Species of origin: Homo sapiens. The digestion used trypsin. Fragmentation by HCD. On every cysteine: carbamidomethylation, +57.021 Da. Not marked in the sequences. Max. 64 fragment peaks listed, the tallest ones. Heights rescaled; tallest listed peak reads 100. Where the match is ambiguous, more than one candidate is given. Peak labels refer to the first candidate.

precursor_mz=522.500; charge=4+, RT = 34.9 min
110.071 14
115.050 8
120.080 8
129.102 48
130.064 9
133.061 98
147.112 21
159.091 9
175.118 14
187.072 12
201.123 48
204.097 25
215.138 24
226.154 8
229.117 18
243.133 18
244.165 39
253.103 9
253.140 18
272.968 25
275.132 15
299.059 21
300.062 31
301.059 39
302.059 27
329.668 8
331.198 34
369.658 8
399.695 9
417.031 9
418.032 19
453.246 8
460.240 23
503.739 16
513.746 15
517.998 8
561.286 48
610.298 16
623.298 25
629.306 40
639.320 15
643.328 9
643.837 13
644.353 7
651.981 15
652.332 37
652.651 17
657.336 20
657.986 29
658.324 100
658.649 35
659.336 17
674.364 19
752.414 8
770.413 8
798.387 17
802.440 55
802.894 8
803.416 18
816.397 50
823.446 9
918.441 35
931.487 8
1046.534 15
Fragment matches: y1+ +K at 147.112; y2+ +P at 244.165; y3+ +S at 331.198; y4+ +E at 460.240; y5+ +T at 561.286; y6+ +L at 674.364; y7+ +E at 803.416; y8+ +D at 918.441; y9+ +K at 1046.534; y12++ +GTV at 652.332; y18+++ at 657.986; b2+ +GG at 115.050; y1-H2O+ at 129.102; y2-H2O+ at 226.154; y6-NH3+ at 657.336; y12-H2O++ at 643.328; parent-NH3++++ at 517.998; Imm-H at 110.071; Imm-W at 159.091; y18+++ isotope at 658.324
Suggested sequence: GGSGSHNWGTVKDELTESPK as its M+1 isotope 0.55; else GGSGSHN[+0.9840]WGTVKDELTESPK 0.35
The extra dalton could be deamidation or an isotope peak.
Observed mass: 2085.971 Da (M+1 peak)